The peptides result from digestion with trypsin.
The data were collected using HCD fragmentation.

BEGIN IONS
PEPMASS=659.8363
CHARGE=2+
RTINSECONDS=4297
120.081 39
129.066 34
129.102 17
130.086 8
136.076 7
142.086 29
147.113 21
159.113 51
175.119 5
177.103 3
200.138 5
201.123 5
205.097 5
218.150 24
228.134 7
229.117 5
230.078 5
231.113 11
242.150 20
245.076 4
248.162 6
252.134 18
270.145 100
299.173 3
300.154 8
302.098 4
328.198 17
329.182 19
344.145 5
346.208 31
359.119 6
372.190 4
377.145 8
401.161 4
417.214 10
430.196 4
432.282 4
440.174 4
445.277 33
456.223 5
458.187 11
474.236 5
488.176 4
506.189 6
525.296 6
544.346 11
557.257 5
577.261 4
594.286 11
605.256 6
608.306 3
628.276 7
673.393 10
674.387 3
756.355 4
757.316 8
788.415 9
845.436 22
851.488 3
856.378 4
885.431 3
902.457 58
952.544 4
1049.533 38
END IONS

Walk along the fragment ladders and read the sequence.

A neutral mass of 1317.658 Da follows from the precursor at m/z 659.8363 with charge 2+.

y ions, from the C-terminus, starting at water plus a proton (19.018):
y1 147.113: +128.095 = K
y2 218.150: +71.037 = A
y3 346.208: +128.058 = Q
y4 445.277: +99.069 = V
y5 544.346: +99.069 = V
y6 673.393: +129.047 = E
y7 788.415: +115.022 = D
y8 845.436: +57.021 = G
y9 902.457: +57.021 = G
y10 1049.533: +147.076 = F
MH+ exceeds the last y ion by 269.13, corresponding to a gap that this step does not resolve

Here is the b series, read from the N-terminus and starting from a proton (1.007):
b1 142.086: +141.079 = L/I with the terminal +27.99
b2 270.145: +128.059 = Q
b3 417.214: +147.069 = F
b4 474.236: +57.022 = G

Matched to (fo)-IQFGGDEVVQAK, 1317.656 Da calc. Note that the steps do not separate L from I.

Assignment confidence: fairly confident
Peak annotations: 120.081: Imm-F; 129.102: y1-H2O; 130.086: y1-NH3; 142.086: b1; 147.113: y1; 177.103: internal FG-CO; 200.138: y2-H2O; 201.123: y2-NH3; 205.097: internal FG; 218.150: y2; 228.134: internal VQ; 229.117: internal EV; 230.078: internal GGD; 242.150: a2; 245.076: internal DE; 252.134: b2-H2O; 270.145: b2; 299.173: internal VQA; 302.098: internal GDE; 328.198: y3-H2O; 329.182: y3-NH3; 344.145: internal DEV; 346.208: y3; 359.119: internal GGDE; 377.145: internal FGGD; 417.214: b3; 445.277: y4; 456.223: b4-H2O; 474.236: b4; 544.346: y5; 628.276: b6-H2O; 673.393: y6; 757.316: b7-H2O; 788.415: y7; 845.436: y8; 856.378: b8-H2O; 885.431: y9-NH3; 902.457: y9; 1049.533: y10